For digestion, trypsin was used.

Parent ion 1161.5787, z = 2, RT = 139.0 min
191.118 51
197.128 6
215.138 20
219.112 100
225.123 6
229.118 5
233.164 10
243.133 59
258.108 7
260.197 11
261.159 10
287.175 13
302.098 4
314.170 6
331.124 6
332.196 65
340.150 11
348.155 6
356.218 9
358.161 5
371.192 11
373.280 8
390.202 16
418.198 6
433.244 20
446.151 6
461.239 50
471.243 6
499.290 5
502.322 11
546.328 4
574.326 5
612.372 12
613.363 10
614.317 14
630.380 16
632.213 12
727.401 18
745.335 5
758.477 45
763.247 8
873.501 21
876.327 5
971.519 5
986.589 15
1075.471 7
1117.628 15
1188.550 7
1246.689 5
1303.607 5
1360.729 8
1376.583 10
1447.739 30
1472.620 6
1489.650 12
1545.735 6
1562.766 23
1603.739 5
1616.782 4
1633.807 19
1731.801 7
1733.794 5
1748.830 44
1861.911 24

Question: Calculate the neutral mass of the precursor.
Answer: Result 2321.143 Da; calc: (m/z − 1.00728) × 2.

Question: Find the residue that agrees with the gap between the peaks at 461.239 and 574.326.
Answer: The peaks are 113.087 apart, matching leucine or isoleucine (L/I) with residue mass 113.084.

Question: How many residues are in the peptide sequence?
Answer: Its length is 20 residues.

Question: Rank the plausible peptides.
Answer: AFLEIDADSNEMIDKQELIK, 99%

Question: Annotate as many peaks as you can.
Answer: {"260.20": "y2", "373.28": "y3", "502.32": "y4", "630.38": "y5", "758.48": "y6", "873.50": "y7", "986.59": "y8", "1117.63": "y9", "1447.74": "y12", "1562.77": "y13", "1633.81": "y14", "1748.83": "y15", "1861.91": "y16", "219.11": "b2", "332.20": "b3", "461.24": "b4", "574.33": "b5", "612.37": "y5-H2O", "1545.74": "y13-NH3", "1616.78": "y14-NH3", "1731.80": "y15-NH3", "191.12": "a2", "433.24": "a4", "546.33": "a5", "215.14": "int. LE-CO", "225.12": "int. LE-H2O", "229.12": "int. ID", "233.16": "int. FL-CO", "243.13": "int. LE", "258.11": "int. QE", "261.16": "int. FL", "302.10": "int. DAD", "331.12": "int. SNE", "340.15": "int. EID-H2O", "356.22": "int. LEI", "358.16": "int. EID", "371.19": "int. QEL", "390.20": "int. FLE", "446.15": "int. DSNE", "471.24": "int. LEID", "499.29": "int. KQEL"}